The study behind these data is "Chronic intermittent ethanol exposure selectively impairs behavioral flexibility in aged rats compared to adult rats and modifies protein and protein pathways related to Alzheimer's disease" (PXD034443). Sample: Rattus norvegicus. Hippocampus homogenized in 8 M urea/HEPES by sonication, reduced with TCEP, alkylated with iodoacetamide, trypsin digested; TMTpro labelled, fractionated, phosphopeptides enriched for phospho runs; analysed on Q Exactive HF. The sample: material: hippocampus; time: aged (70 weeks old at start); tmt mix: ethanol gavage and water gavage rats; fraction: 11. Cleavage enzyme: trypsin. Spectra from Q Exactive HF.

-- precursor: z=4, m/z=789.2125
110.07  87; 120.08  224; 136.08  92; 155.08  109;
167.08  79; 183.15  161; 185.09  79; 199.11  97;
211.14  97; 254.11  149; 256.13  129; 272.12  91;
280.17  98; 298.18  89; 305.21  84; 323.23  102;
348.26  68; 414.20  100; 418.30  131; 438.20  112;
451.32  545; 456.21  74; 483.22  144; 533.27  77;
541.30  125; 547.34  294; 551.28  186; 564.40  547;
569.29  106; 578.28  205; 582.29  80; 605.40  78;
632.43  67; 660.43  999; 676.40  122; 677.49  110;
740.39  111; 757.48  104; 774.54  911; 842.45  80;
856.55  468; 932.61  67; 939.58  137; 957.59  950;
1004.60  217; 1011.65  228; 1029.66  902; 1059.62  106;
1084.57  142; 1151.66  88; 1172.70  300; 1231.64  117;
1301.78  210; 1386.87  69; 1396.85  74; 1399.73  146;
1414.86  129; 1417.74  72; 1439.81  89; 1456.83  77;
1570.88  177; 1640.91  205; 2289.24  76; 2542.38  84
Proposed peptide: (+304.21)-IEIPVTPTSQSVPSSPSIPGTPILK(+304.21)
Reliability: secure
Calculated mass: 3152.8194 Da
Mass error: +0.5 ppm
Matched intensity: 66%
From protein: mRNA (2'-O-methyladenosine-N(6)-)-methyltransferase (Pcif1, A6JXC6)
Residues: 130-154
Taxon: Rattus norvegicus
Measured neutral mass: 3152.821 Da
Residues the ladder does not order: P7-I18, G20-T21
Matched peaks: internal PG (155.08), internal PS-H2O (167.08), internal IP-CO (183.15), internal PS (185.09), internal TP (199.11), internal IP (211.14), internal PSS-H2O (254.11), internal PGT (256.13), internal PSS (272.12), internal PVT-H2O (280.17), internal PVT (298.18), tag ion (305.21), internal PTSQ (414.20), b1 (418.30), y1 (451.32), internal PSSPS (456.21), b2 (547.34), y2 (564.40), internal PSSPSI (569.29), a3 (632.43), b3 (660.43), y3 (677.49), b4 (757.48), y4 (774.54), b5 (856.55), y6 (932.61), b6-H2O (939.58), b6 (957.59), y7-H2O (1011.65), y7 (1029.66), b11-H2O (1439.81)